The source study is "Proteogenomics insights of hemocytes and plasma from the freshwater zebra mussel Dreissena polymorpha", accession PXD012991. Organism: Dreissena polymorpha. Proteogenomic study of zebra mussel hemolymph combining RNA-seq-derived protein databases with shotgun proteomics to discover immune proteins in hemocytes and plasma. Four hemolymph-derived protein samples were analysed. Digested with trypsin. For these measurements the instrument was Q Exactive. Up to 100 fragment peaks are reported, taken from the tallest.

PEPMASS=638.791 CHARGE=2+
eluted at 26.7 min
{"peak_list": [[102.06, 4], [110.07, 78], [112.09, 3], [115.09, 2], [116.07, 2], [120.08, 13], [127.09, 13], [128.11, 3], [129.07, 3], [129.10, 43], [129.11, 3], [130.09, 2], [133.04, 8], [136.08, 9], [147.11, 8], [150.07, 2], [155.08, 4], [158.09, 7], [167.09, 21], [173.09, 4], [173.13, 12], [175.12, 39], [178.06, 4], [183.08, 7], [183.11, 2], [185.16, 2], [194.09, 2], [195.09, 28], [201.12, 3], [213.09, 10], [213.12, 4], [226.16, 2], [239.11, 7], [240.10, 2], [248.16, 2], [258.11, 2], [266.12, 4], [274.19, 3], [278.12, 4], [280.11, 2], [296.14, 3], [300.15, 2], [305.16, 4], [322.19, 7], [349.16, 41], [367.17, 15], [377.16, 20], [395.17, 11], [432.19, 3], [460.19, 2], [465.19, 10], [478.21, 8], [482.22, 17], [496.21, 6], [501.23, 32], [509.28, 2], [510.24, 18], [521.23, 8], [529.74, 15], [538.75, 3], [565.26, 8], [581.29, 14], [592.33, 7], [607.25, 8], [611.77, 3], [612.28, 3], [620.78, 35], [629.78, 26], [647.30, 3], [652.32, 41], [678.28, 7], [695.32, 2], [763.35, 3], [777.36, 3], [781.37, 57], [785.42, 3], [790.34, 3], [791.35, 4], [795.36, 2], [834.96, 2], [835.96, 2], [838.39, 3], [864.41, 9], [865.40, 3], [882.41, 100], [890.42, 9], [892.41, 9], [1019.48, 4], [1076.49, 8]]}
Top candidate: EAGHTEAVC[Carbamidomethyl]FR [confident, 99%]
Molecular formula: C53H81N17O18S
Theoretical neutral mass: 1275.5666 Da
Share of listed intensity explained: 71%
Cleavages seen: 9 of 10
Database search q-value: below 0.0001
Protein's organism: Dreissena polymorpha
Observed mass: 1275.567 Da
Residues whose order the peaks leave open: E1-A2
Peak assignments: 102.06 is a(1), 110.07 is imm(H), 112.09 is imm(R-NH3), 120.08 is imm(F), 129.07 is internal-AG, 129.11 is imm(R), 133.04 is imm(C(cam)), 158.09 is y(1)-NH3, 167.09 is internal-GH-CO, 173.09 is a(2), 175.12 is y(1), 183.08 is b(2)-H2O, 195.09 is internal-GH, 239.11 is internal-HT, 240.10 is b(3)-H2O, 258.11 is b(3), 266.12 is internal-AGH, 278.12 is internal-GHT-H2O, 296.14 is internal-GHT, 300.15 is internal-EAV, 305.16 is y(2)-NH3, 322.19 is y(2), 367.17 is a(4), 377.16 is b(4)-H2O, 395.17 is b(4), 460.19 is internal-EAVC[Carbamidomethyl], 465.19 is y(3)-NH3, 478.21 is b(9)^2, 482.22 is y(3), 496.21 is b(5), 501.23 is y(8)-H2O^2, 510.24 is y(8)^2, 529.74 is y(9)-H2O^2, 538.75 is y(9)^2, 565.26 is y(10)-H2O^2, 581.29 is y(4), 607.25 is b(6)-H2O, 629.78 is p-H2O^2, 652.32 is y(5), 678.28 is b(7)-H2O, 763.35 is y(6)-H2O, 777.36 is b(8)-H2O, 781.37 is y(6), 795.36 is b(8), 864.41 is y(7)-H2O, 882.41 is y(7), 1019.48 is y(8), 1076.49 is y(9)